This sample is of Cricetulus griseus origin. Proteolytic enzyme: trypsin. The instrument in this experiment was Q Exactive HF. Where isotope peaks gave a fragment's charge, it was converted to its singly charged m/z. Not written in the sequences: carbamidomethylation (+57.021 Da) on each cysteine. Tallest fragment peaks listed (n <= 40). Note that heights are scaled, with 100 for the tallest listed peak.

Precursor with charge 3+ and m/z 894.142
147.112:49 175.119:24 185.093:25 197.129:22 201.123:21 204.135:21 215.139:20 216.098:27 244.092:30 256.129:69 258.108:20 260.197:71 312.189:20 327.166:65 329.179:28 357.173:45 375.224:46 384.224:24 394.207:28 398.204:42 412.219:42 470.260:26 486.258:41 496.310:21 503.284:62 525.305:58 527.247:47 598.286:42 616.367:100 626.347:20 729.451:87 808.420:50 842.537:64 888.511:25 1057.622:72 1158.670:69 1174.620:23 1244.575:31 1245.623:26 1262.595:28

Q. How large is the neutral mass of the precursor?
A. By the relation M = (m/z − 1.00728) × 3, M is 2679.404 Da.

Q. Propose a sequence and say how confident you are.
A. GPTGVITTTMTDSFLTSQLLLQDLK
Assignment confidence: 99%
Competing matches: nothing close

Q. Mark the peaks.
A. y5 = 616.367, y6 = 729.451, y9 = 1057.622, y2 = 260.197, b3 = 256.129, y10 = 1158.670, y7 = 842.537, y4 = 503.284, b6 = 525.305, y1 = 147.112, y3 = 375.224, b5 = 412.219, y4-17 = 486.258, b13-18 = 1244.575, QD internal = 244.092, SQL internal = 329.179, b5-18 = 394.207, b13 = 1262.595, SQ internal = 216.098, LLQD internal = 470.260, a5 = 384.224, IT-18 internal = 197.129, IT internal = 215.139, b7 = 626.347

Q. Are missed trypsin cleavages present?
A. Zero.

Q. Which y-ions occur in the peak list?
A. y1, y2, y3, y4, y5, y6, y7, y9 and y10.